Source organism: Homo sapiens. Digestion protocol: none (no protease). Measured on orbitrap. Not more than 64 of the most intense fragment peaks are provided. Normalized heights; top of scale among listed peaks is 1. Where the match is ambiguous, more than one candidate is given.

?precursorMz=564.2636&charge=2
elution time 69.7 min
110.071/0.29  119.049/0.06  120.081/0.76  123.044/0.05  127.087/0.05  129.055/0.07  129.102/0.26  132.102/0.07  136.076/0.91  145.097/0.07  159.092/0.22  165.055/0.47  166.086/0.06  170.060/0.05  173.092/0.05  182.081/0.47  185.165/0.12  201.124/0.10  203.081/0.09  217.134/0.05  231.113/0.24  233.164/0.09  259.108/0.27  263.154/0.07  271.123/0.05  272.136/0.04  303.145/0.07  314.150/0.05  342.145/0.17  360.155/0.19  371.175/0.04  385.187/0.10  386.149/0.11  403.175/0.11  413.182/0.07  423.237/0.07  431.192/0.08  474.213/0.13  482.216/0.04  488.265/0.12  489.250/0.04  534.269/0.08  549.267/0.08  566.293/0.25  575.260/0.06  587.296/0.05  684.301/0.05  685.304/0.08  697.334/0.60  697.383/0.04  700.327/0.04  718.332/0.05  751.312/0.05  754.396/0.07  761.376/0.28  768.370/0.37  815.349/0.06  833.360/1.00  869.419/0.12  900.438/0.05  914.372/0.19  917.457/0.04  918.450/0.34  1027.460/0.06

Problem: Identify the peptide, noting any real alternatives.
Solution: (pyro)-QFTAMRDLY, probability 99%

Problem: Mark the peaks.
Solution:
* 120.081 = F immonium
* 136.076 = Y immonium
* 145.097 = internal-TA-CO
* 173.092 = internal-TA
* 182.081 = y1
* 231.113 = a2
* 259.108 = b2
* 272.136 = internal-RD
* 342.145 = b3-H2O
* 360.155 = b3
* 403.175 = internal-MRD
* 413.182 = b4-H2O
* 431.192 = b4
* 474.213 = internal-AMRD
* 549.267 = y4-NH3
* 566.293 = y4
* 697.334 = y5
* 700.327 = b6-H2O
* 718.332 = b6
* 768.370 = y6
* 815.349 = b7-H2O
* 833.360 = b7
* 869.419 = y7

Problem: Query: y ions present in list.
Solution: y1, y4, y5, y6 and y7.

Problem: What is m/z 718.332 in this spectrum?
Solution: m/z 718.332 represents b6, namely the first 6 residues (QFTAMR), charge 1+.

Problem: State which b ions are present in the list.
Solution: b2, b3, b4, b6 and b7.

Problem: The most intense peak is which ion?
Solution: At m/z 833.360: b7, corresponding to the first 7 residues (QFTAMRD), charge 1+.